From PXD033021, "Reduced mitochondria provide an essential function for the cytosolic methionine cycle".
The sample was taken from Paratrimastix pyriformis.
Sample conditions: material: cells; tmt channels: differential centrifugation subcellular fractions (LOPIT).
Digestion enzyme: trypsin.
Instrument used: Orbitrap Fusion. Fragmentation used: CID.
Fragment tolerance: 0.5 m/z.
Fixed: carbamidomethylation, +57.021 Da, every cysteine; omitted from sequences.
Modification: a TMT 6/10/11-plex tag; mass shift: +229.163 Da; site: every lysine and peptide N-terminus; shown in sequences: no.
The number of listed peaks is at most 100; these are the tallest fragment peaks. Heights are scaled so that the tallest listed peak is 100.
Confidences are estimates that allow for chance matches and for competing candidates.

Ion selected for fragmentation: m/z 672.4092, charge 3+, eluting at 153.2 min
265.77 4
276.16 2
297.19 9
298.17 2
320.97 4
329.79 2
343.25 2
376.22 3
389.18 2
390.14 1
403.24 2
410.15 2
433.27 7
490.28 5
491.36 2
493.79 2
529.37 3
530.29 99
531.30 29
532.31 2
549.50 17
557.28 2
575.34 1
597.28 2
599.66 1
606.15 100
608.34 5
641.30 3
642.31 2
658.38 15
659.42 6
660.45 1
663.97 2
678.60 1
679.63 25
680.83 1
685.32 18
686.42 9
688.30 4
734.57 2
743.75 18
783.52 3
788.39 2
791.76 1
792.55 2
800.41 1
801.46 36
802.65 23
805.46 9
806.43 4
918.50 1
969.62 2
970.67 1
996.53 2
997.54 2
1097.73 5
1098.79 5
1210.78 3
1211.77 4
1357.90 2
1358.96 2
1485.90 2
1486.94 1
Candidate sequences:
- LFPTLPAQLFQPGK (very high, 99%)
PTMs: only the fixed ones | Theoretical neutral mass: 2014.2021 Da | Bond coverage: 9 of 13 | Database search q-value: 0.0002 | Protein match: Nucleolar RNA-associated family protein (PAPYR_12486, A0ABQ8U1U5) | Species: Paratrimastix pyriformis | Residues whose order the peaks leave open: L1-F2, P3-T4, P6-Q8
What each peak is: 376.22 y1+ +K, 433.27 y2+ +G, 530.29 y3+ +P, 265.77 y3++, 658.38 y4+ +Q, 805.46 y5+ +F, 608.34 y9++, 490.28 b2+ +LF, 688.30 b4+ +PT, 801.46 b5+ +L, 1097.73 b8+ +PAQ, 549.50 b8++, 1210.78 b9+ +L, 606.15 b9++, 679.63 b10++ +F, 743.75 b11++ +Q, 641.30 y4-NH3+, 491.36 b2+ isotope, 531.30 y3+ isotope, 642.31 y4-NH3+ isotope, 659.42 y4+ isotope, 802.65 b5+ isotope, 806.43 y5+ isotope